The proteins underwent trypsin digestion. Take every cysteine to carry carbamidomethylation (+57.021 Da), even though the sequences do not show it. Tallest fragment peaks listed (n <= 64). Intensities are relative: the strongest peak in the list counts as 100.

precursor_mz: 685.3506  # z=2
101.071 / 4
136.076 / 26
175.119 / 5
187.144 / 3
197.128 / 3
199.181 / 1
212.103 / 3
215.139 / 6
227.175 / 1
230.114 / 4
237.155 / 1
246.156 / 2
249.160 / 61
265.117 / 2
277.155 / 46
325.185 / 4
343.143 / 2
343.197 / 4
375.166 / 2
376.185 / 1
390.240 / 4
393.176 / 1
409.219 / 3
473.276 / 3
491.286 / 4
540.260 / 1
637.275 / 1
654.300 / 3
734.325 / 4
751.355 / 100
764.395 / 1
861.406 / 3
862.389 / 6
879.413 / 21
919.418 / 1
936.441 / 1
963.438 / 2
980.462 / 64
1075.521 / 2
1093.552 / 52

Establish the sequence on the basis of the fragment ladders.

Charge 2+ and m/z 685.3506 put the neutral mass of the precursor at 1368.687 Da.

y ions, from the C-terminus, starting at water plus a proton (19.018):
y1 175.119: +156.101 = R
y2 246.156: +71.037 = A
y3 409.219: +163.063 = Y
y4 540.260: +131.041 = M
y5 654.300: +114.040 = N
y6 751.355: +97.055 = P
y7 879.413: +128.058 = Q
y8 980.462: +101.049 = T
y9 1093.552: +113.090 = L/I
Beyond the last y ion, up to the whole peptide (MH+): 276.14 = possibly L/I + Y

b series, read from the N-terminus, beginning at a proton (1.007):
b2 277.155: +276.148 = possibly L/I + Y
b3 390.240: +113.085 = L/I
b4 491.286: +101.046 = T

Combined: {276.148}LTQPNMYAR. These steps give only the mass of each gap. Leu and Ile weigh the same, so both are written L.

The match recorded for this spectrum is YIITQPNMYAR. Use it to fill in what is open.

Gap 276.148 -> YI (276.147)
The whole peptide comes to 1368.686 Da, against 1368.687 measured.

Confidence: 99%
Fragment ions: y6 at 751.355, y8 at 980.462, a2 at 249.160, y9 at 1093.552, b2 at 277.155, Y immonium at 136.076, y7 at 879.413, IT internal at 215.139, y7-NH3 at 862.389, y1 at 175.119, y6-NH3 at 734.325, Q immonium at 101.071, TQ internal at 230.114, b3 at 390.240, b4 at 491.286, ITQ-H2O internal at 325.185, ITQ internal at 343.197, PN internal at 212.103, IT-CO internal at 187.144, IT-H2O internal at 197.128, b4-H2O at 473.276, y3 at 409.219, y5 at 654.300, y2 at 246.156, PNM internal at 343.143, y8-NH3 at 963.438, y5-NH3 at 637.275, y4 at 540.260, y6++ at 376.185, II-CO internal at 199.181, II internal at 227.175